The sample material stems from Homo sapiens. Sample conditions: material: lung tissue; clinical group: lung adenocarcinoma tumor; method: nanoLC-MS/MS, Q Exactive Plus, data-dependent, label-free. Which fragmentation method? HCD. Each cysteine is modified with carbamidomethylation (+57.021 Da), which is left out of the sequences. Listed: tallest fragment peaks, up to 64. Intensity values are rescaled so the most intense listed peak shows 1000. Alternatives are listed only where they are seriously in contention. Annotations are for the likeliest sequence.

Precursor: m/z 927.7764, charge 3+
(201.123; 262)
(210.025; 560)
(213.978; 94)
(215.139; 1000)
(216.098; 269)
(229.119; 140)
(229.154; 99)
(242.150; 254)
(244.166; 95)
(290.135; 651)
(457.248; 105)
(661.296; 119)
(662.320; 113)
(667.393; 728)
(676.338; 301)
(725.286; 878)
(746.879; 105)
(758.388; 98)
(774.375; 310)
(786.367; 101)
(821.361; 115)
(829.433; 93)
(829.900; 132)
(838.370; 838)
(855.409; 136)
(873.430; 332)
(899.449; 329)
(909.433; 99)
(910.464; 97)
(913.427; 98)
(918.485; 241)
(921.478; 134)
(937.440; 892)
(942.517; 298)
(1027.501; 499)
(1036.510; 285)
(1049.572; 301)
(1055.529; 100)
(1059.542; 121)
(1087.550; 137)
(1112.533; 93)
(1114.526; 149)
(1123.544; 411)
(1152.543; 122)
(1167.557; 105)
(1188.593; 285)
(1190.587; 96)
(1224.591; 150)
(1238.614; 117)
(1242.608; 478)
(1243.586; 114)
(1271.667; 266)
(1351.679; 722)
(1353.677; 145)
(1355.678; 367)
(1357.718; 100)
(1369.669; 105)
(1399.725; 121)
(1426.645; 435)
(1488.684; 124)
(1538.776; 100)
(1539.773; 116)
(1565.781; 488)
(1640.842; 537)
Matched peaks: 661.296 y12-H2O++, 725.286 y6+, 774.375 y7-CH4SO+, 786.367 b6+, 821.361 y7-NH3+, 829.900 b14++, 838.370 y7+, 873.430 b15++, 899.449 b7+, 937.440 y8+, 1027.501 b8+, 1036.510 y9+, 1059.542 y10-CH4SO+, 1114.526 b9+, 1123.544 y10+, 1188.593 y21-H2O++, 1224.591 y11+, 1242.608 b10+, 1355.678 b11+, 1426.645 y13+
Likeliest peptide: EEEIRELQSQISDTSVVLSM(+15.99)DNSR (0.99)
Molecular formula: C112H189N33O47S
Matched intensity: 42%
Backbone bonds with an ion: 12 of 23
Protein match: Keratin, type II cytoskeletal 8 (KRT8, P05787)
Stretches of unproven order: E1-E6, S12-D13, S19-R24